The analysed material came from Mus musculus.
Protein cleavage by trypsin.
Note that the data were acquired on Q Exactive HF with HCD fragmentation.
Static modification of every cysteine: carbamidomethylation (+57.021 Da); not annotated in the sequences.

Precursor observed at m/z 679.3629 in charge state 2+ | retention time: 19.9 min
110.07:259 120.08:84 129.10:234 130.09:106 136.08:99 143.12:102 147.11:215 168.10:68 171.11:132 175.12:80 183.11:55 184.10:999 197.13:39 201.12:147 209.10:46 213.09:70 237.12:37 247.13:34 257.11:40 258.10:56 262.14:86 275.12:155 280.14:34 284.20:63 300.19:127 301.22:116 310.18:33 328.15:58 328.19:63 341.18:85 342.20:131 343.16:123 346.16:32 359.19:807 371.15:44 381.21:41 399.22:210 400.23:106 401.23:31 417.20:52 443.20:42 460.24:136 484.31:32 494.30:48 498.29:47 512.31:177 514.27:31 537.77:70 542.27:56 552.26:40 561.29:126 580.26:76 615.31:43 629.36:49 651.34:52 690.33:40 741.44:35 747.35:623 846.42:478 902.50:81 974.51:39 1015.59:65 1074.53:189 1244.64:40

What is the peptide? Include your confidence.
LGIK[Succinyl]VGETTPDK (firm)

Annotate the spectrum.
129.10 = y1-18, 130.09 = y1-17, 143.12 = a2, 147.11 = y1, 171.11 = b2, 213.09 = internal PD, 262.14 = y2, 284.20 = b3, 341.18 = y3-18, 342.20 = internal IK[Succinyl], 359.19 = y3, 399.22 = b7^2, 460.24 = y4, 484.31 = a4, 494.30 = b4-18, 498.29 = internal GIK[Succinyl]V, 512.31 = b4, 537.77 = y9^2, 561.29 = y5, 690.33 = y6, 747.35 = y7, 846.42 = y8, 1074.53 = y9, 1244.64 = y11

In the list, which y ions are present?
y1, y2, y3, y4, y5, y6, y7, y8, y9 and y11.

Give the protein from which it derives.
NADH dehydrogenase [ubiquinone] flavoprotein 2, mitochondrial (Ndufv2, Q9D6J6), residues 155 to 166.